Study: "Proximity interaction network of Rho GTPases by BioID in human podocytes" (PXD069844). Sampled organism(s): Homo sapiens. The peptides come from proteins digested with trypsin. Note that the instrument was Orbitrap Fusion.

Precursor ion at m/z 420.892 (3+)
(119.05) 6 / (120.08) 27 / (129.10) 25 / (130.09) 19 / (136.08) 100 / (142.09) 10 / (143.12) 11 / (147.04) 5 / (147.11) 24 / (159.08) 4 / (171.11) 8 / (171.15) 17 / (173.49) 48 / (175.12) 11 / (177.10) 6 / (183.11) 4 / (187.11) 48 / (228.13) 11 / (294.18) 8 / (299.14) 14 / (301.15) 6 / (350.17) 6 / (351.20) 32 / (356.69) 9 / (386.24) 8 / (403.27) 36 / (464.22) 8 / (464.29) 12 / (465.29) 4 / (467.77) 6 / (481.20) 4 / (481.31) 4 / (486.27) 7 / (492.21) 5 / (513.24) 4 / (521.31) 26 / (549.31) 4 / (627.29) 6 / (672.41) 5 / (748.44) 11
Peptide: YYK[Carboxymethyl]NIGLGFK (leaning, 75%)
Neutral mass: 1259.654 Da
What each peak is: y1 (147.11) | y2 (294.18) | y3 (351.20) | y4 (464.29) | y5 (521.31) | y7 (748.44) | y8^2 (467.77) | y9^2 (549.31) | b3 (513.24) | b4 (627.29) | y1-H2O (129.10) | y1-NH3 (130.09) | a2 (299.14) | int. IG-CO (143.12) | int. IG (171.11) | int. NI (228.13) | int. K[Carboxymethyl]N (301.15) | int. YK[Carboxymethyl] (350.17) | int. YK[Carboxymethyl]N (464.22) | imm(F) (120.08) | imm(Y) (136.08)